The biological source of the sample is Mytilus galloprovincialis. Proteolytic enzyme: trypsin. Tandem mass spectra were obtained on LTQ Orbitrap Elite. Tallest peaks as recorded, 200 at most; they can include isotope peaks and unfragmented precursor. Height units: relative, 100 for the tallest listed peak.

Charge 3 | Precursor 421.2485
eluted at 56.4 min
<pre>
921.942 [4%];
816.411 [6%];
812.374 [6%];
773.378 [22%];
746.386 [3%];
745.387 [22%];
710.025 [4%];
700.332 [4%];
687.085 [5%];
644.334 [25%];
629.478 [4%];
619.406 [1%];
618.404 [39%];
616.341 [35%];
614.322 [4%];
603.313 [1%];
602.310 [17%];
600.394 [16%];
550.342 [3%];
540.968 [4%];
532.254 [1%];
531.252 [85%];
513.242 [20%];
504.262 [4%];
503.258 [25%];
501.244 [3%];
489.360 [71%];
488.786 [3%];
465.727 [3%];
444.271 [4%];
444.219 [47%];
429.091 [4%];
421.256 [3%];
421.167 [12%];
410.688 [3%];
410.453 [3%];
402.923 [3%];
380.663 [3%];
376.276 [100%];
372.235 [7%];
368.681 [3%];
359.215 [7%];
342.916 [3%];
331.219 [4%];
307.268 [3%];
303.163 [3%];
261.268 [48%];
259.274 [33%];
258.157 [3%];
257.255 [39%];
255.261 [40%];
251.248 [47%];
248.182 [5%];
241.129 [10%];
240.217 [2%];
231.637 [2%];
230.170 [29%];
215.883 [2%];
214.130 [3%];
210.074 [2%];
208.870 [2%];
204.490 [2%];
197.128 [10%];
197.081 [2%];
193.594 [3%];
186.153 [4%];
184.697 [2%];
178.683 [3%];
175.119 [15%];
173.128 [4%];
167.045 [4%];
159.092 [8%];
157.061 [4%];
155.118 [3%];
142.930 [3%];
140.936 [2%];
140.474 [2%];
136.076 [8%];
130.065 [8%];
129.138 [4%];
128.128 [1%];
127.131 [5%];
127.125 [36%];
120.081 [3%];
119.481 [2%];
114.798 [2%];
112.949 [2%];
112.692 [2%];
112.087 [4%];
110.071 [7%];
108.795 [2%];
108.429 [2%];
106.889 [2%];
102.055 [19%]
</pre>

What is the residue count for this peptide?
9 amino acid residues.

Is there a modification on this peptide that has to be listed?
Yes, it bears a TMT 6/10/11-plex tag on K9.

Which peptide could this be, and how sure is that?
* TRADSIELK[TMT6plex] | 99%

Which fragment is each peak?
[(102.055, "imm E"), (112.087, "imm R-17"), (127.125, "reporter ion"), (127.131, "reporter ion"), (128.128, "reporter ion"), (129.138, "reporter ion"), (230.170, "tag ion"), (241.129, "b2-17"), (258.157, "b2"), (376.276, "y1"), (444.219, "b4"), (489.360, "y2"), (503.258, "a5"), (504.262, "a5 iso1"), (513.242, "b5-18"), (531.252, "b5"), (532.254, "b5 iso1"), (600.394, "y3-18"), (616.341, "a6"), (618.404, "y3"), (619.406, "y3 iso1"), (644.334, "b6"), (745.387, "a7"), (746.386, "a7 iso1"), (773.378, "b7")]

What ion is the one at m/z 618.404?
The peak at m/z 618.404 comes from y3, that is, the last 3 residues (ELK), charge 1+.